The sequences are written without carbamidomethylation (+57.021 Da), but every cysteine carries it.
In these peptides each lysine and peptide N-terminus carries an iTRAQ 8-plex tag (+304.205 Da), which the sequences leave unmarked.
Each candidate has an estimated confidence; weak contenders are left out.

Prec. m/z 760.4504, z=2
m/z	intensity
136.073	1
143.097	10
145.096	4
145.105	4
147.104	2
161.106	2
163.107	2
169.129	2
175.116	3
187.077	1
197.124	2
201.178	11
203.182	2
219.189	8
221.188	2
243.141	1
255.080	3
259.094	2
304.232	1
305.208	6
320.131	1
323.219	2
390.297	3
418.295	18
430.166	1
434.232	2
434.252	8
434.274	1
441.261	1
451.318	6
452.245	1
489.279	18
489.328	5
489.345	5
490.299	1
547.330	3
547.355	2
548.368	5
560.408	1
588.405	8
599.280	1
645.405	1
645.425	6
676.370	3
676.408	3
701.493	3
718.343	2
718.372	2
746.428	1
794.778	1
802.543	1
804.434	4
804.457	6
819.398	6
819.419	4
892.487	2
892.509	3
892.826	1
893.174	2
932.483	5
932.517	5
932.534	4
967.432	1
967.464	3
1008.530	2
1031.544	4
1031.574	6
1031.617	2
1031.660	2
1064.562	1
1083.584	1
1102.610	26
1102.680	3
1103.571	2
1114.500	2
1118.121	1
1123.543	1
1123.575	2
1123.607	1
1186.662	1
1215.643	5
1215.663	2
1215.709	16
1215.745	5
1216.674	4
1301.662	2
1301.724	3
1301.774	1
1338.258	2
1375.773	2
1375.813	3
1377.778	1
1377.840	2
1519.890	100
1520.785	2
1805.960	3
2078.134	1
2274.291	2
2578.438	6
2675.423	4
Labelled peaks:
175.116	y1+
489.279	y5+
718.343	y8+
819.398	y9+
932.483	y10+
1031.544	y11+
418.295	b1+
489.328	b2+
588.405	b3+
701.493	b4+
802.543	b5+
1031.617	b8+
390.297	a1+
560.408	a3+
Interpretation: IAVITGGDSGIGR
Conf.: 0.99
Modified residues: only the fixed ones; Theoretical neutral mass: 1518.8673 Da; Share of listed intensity explained: 17%; Protein: Glucose and ribitol dehydrogenase (Ahy_A06g027410, A0A445CNJ4); Species: Arachis hypogaea; Neutral mass: 1518.886 Da; Residues the ladder does not order: G6-D8, S9-G12

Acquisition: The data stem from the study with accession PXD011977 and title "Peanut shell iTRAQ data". Sample species: Arachis hypogaea. Sample details: run type: fraction series; material: shell; extract: high-pH reversed-phase peptide fraction; itraq channels: mixed treatment conditions. Digestion enzyme: trypsin. Instrument used: TripleTOF 5600.